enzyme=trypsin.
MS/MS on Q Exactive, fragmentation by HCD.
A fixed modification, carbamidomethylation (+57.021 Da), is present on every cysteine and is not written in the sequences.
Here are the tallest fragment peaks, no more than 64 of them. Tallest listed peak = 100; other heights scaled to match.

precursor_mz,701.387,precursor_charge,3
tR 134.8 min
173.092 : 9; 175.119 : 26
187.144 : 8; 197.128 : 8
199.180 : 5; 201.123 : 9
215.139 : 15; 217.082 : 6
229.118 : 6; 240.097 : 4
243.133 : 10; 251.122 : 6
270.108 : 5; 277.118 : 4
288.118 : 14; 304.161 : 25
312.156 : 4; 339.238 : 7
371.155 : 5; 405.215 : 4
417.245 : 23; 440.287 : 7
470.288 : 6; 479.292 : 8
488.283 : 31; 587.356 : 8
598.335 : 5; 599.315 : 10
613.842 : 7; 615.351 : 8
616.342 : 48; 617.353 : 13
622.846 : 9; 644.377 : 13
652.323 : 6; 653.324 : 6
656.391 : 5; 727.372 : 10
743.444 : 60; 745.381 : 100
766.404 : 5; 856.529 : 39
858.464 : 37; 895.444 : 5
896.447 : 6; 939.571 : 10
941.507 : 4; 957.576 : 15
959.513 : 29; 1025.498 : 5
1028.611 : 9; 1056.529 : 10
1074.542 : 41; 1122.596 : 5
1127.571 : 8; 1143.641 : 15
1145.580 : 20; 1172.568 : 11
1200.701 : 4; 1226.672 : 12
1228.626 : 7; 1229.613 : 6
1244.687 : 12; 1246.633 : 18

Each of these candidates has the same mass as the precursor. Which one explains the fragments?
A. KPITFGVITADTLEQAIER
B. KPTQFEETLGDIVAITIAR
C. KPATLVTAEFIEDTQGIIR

Which one? A, KPITFGVITADTLEQAIER. Matches among the b and y ions: 23 for A, 3 for B and 1 for C.

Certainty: almost certain, 99%
Identified fragments: y1 = 175.119; y2 = 304.161; y3 = 417.245; y4 = 488.283; y5 = 616.342; y6 = 745.381; y7 = 858.464; y8 = 959.513; y9 = 1074.542; y10 = 1145.580; y11 = 1246.633; b3 = 339.238; b4 = 440.287; b5 = 587.356; b6 = 644.377; b7 = 743.444; b8 = 856.529; b9 = 957.576; b9++ = 479.292; b10 = 1028.611; b11 = 1143.641; b12 = 1244.687; b12++ = 622.846; y5-H2O = 598.335; y5-NH3 = 599.315; y6-H2O = 727.372; y8-H2O = 941.507; y9-H2O = 1056.529; y10-H2O = 1127.571; y11-H2O = 1228.626; b9-H2O = 939.571; b9-H2O++ = 470.288; b12-H2O = 1226.672; b12-H2O++ = 613.842; int(TA) = 173.092; int(IT-CO) = 187.144; int(IT-H2O) = 197.128; int(IT) = 215.139; int(DT) = 217.082; int(LE) = 243.133; int(TAD-H2O) = 270.108; int(TAD) = 288.118; int(TFGV) = 405.215; int(PITFGV) = 615.351